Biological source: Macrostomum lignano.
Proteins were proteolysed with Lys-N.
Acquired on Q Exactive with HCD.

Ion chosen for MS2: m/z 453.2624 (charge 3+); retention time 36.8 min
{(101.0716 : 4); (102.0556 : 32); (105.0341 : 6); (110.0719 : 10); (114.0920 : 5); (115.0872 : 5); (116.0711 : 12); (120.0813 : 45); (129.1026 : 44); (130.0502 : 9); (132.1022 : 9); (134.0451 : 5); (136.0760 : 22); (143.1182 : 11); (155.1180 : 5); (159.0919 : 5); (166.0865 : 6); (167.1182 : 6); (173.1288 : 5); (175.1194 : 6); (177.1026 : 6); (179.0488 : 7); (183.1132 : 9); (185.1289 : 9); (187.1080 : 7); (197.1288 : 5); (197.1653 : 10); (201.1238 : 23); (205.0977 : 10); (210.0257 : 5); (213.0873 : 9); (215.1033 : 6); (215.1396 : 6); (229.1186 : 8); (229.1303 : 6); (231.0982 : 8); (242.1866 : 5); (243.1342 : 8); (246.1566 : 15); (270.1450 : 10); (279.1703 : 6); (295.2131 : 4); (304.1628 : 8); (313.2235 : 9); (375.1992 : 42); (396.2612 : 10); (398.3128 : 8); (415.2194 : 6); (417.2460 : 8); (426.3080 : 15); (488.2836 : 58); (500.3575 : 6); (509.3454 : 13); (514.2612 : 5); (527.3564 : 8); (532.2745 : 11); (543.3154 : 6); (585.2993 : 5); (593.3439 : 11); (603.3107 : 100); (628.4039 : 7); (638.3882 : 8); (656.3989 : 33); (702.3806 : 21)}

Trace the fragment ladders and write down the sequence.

The 3+ precursor ion, m/z 453.2624, has neutral mass 1356.765 Da.

y ladder, starting at 19.018 for water plus a proton, read from the C-terminus:
y2 246.1566: +227.1388 = possibly A + R, or L/I + N, or Q + V (order not shown)
y3 375.1992: +129.0426 = E
y4 488.2836: +113.0844 = L/I
y5 603.3107: +115.0271 = D
y6 702.3806: +99.0699 = V
From the final y ion to the full peptide (MH+): 655.39 = a gap that this step does not resolve

Series: b; read from: N-terminus; start: a proton (1.007):
b2 242.1866: +241.1793 = possibly K + L/I (order not shown)
b3 313.2235: +71.0369 = A
b4 426.3080: +113.0845 = L/I
b5 527.3564: +101.0484 = T
b6 656.3989: +129.0425 = E

Putting the steps together: [241.1793 Da]ALTEVDLE[227.1388 Da]. This is not a full sequence. L stands for leucine or isoleucine, which have the same mass.

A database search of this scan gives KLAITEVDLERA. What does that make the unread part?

241.1793 Da is KL, whose residues add up to 241.179.
227.1388 Da is RA, whose residues add up to 227.138.
Its calculated mass is 1356.761 Da, and the precursor gives 1356.765.

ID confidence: 99%
Assignments: y2 +RA = 246.1566; y3 +E = 375.1992; y4 +L = 488.2836; y5 +D = 603.3107; y6 +V = 702.3806; b2 +KL = 242.1866; b3 +A = 313.2235; b4 +I = 426.3080; b5 +T = 527.3564; b6 +E = 656.3989; y2-NH3 = 229.1303; y5-H2O = 585.2993; b3-H2O = 295.2131; b5-H2O = 509.3454; b6-H2O = 638.3882; a4 = 398.3128; a6 = 628.4039; int(LA) = 185.1289; int(VD-CO) = 187.1080; int(IT-H2O) = 197.1288; int(EV-CO) = 201.1238; int(TE-H2O) = 213.0873; int(VD) = 215.1033; int(IT) = 215.1396; int(EV) = 229.1186; int(TE) = 231.0982; int(LE) = 243.1342; int(AITE) = 415.2194; int(DLER) = 514.2612; imm(E) = 102.0556